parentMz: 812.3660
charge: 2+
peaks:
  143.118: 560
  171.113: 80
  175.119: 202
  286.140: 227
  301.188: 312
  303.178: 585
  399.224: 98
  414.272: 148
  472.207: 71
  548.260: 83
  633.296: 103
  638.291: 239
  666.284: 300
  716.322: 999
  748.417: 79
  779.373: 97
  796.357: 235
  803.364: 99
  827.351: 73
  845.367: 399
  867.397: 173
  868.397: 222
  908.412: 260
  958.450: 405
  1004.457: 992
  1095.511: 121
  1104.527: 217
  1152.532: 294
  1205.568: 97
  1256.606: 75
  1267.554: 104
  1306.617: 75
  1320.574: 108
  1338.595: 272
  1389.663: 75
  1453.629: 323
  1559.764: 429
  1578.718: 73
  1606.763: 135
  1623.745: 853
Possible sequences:
1) [Carbamidomethyl]-IDADGHLEPGEEER 80%
Measured neutral mass: 1622.717 Da
Peak assignments:
mz,ion
143.12,a1
171.11,b1
175.12,y1
286.14,b2
472.21,b4
548.26,y9++
638.29,a6
666.28,b6
716.32,y6
779.37,b7
803.36,precursor-H2O++
827.35,y7-H2O
845.37,y7
908.41,b8
958.45,y8
1095.51,y9
1152.53,y10
1267.55,y11
1320.57,b12
1338.60,y12
1453.63,y13

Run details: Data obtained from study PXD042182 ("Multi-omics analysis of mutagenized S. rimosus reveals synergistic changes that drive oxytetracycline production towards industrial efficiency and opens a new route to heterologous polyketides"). The sample material stems from Streptomyces rimosus subsp. rimosus. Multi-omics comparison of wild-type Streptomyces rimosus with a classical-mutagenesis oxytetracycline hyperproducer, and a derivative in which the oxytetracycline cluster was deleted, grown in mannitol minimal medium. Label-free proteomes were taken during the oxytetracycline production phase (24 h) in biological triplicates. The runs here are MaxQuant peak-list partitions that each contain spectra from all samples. Experimental condition: material: cells. Protease used: trypsin. Run on Q Exactive HF. Fragment peaks have been charge-reduced to 1+ wherever their charge could be determined.